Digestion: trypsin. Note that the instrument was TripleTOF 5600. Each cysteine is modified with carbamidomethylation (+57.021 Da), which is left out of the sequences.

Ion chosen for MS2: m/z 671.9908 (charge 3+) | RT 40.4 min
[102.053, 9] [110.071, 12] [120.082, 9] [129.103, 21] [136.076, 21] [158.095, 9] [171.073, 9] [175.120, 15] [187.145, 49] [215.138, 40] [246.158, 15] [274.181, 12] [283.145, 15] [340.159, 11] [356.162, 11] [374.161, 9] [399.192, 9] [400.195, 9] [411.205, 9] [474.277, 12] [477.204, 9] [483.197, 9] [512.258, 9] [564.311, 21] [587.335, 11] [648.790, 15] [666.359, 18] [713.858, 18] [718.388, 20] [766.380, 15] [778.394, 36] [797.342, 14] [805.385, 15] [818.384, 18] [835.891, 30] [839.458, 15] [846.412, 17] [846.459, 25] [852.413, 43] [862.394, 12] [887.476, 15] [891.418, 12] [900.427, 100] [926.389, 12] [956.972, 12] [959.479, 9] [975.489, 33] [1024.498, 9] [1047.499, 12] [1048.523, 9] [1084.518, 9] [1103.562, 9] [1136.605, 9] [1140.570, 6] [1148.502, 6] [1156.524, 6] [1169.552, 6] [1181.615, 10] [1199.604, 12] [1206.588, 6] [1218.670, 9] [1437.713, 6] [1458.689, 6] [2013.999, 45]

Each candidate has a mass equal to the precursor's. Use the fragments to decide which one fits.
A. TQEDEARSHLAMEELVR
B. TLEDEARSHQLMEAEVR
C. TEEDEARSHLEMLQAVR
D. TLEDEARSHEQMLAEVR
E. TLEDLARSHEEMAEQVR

(D)
b and y ion matches: 2 for A, 9 for B, 3 for C, 12 for D and 8 for E.

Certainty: near certain
Ions assigned: imm(H) 110.071 | y1-NH3 158.095 | y1 175.120 | a2 187.145 | b2 215.138 | b7-H2O^2 399.192 | b11^2 648.790 | y12^2 713.858 | y6 718.388 | y13^2 778.394 | y14^2 835.891 | y7 846.459 | b15-NH3^2 862.394 | y15-H2O^2 891.418 | y15^2 900.427 | y16^2 956.972 | y8 975.489 | y10 1199.604